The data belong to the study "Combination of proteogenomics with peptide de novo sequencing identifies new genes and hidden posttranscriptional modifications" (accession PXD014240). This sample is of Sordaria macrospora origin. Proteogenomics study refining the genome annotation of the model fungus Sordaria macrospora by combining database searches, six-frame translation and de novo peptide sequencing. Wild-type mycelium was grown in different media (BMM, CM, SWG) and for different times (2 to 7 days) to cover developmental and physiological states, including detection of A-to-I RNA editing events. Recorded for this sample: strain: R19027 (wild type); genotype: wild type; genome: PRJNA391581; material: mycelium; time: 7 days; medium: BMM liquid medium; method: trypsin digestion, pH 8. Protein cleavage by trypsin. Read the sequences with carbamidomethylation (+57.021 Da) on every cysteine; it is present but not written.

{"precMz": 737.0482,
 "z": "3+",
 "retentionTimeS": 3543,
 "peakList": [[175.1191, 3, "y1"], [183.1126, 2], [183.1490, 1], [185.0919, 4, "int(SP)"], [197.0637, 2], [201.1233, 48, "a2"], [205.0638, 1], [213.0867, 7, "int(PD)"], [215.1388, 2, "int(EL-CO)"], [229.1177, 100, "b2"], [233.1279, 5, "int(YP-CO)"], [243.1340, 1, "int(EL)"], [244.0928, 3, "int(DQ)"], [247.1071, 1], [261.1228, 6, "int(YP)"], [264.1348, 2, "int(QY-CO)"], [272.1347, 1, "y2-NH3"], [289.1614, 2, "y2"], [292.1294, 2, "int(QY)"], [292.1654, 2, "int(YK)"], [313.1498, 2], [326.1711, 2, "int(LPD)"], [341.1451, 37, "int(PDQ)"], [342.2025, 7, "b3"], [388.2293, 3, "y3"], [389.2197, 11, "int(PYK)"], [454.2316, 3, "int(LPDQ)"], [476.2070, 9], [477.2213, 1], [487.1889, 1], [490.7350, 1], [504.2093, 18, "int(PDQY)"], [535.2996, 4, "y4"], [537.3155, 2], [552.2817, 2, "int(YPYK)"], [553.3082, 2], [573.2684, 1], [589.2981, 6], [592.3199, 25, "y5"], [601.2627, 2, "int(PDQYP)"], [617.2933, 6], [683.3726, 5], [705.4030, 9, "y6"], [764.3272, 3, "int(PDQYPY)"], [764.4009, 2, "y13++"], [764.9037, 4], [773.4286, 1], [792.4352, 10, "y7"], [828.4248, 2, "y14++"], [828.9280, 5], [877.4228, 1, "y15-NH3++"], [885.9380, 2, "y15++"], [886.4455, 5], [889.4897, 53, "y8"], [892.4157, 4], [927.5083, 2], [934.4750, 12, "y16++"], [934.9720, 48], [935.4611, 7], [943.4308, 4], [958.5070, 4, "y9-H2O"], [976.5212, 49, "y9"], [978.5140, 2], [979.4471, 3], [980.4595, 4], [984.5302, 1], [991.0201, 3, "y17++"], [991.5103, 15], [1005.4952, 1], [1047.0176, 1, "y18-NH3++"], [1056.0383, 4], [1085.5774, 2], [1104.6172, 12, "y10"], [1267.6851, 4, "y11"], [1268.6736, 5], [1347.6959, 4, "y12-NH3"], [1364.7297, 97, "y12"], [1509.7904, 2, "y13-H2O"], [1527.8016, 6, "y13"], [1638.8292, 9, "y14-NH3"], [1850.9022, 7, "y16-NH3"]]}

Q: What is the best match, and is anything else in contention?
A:
* VELPDQYPYKSPSIGFVNR, confident

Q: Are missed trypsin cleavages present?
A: Uncut after K10; total 1.